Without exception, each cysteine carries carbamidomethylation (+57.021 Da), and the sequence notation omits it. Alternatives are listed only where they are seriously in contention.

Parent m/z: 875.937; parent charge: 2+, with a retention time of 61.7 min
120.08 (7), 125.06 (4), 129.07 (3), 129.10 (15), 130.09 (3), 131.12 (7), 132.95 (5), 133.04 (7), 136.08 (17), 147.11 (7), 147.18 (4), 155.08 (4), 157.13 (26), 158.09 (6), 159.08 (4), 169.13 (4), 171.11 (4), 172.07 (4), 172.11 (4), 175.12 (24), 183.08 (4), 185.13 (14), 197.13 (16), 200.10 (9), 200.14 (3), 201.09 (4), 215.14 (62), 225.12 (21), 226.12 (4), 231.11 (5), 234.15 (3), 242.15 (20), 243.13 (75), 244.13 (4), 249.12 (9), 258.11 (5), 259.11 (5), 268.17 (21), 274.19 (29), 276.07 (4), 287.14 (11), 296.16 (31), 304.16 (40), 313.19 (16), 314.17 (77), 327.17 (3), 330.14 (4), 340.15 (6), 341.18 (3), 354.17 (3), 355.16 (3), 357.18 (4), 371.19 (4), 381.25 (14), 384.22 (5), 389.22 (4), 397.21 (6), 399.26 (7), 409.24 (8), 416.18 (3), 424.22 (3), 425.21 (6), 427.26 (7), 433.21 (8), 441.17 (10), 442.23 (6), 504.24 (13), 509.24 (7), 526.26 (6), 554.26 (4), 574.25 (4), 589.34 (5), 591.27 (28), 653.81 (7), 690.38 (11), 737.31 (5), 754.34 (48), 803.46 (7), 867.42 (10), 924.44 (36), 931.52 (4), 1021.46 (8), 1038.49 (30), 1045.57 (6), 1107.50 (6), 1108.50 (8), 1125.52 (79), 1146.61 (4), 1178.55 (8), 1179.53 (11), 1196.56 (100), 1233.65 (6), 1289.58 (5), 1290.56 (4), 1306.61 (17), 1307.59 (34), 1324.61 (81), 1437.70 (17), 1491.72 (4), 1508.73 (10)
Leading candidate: no reliable match

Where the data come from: Material from Treponema denticola ATCC 35405 was analysed. Recorded for this sample: strain: ATCC 35405. Protease for the digest: trypsin. How were the spectra acquired? On Q Exactive, using HCD.